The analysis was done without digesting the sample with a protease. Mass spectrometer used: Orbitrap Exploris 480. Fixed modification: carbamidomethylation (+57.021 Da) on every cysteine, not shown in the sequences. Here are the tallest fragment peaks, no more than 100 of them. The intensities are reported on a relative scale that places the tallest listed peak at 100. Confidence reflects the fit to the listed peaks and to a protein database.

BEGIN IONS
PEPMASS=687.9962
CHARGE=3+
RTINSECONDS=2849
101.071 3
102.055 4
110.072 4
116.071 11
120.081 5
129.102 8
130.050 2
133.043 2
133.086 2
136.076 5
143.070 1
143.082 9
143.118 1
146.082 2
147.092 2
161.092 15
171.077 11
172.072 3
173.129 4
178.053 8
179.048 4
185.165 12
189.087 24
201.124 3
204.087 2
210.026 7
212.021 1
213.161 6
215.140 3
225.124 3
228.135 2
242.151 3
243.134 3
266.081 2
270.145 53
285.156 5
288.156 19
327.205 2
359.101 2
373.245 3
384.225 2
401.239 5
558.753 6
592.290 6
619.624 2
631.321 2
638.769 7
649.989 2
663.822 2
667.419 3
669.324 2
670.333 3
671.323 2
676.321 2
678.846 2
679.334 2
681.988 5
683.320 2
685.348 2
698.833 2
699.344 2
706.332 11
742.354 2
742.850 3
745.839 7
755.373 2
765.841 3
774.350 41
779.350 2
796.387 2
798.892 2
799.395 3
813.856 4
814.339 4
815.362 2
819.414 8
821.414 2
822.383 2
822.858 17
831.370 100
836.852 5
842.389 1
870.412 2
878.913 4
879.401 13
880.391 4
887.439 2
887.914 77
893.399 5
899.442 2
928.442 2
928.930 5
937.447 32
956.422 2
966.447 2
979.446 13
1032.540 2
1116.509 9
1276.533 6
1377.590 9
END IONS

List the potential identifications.
STVINGITCHCINGRLSC, almost certain

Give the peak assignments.
m/z 179.05: y1
m/z 266.08: y2
m/z 592.29: y5
m/z 706.33: y6
m/z 819.41: y7
m/z 979.45: y8
m/z 1116.51: y9
m/z 558.75: y9++
m/z 1276.53: y10
m/z 638.77: y10++
m/z 1377.59: y11
m/z 745.84: y12++
m/z 774.35: y13++
m/z 831.37: y14++
m/z 887.91: y15++
m/z 937.45: y16++
m/z 189.09: b2
m/z 288.16: b3
m/z 401.24: b4
m/z 765.84: y13-NH3++
m/z 822.86: y14-NH3++
m/z 878.91: y15-H2O++
m/z 879.40: y15-NH3++
m/z 928.93: y16-NH3++
m/z 171.08: b2-H2O
m/z 270.15: b3-H2O
m/z 161.09: a2
m/z 373.25: a4
m/z 681.99: p-H2O+++
m/z 172.07: int. NG
m/z 173.13: int. TV-CO
m/z 185.17: int. VI-CO
m/z 201.12: int. TV
m/z 213.16: int. VI
m/z 215.14: int. IT
m/z 228.14: int. IN
m/z 285.16: int. ING
m/z 327.21: int. VIN
m/z 384.23: int. VING
m/z 110.07: H immonium
m/z 133.04: C(cam) immonium

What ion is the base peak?
Peak m/z 831.370 -> y14++: the last 14 residues (NGITCHCINGRLSC), charge 2+.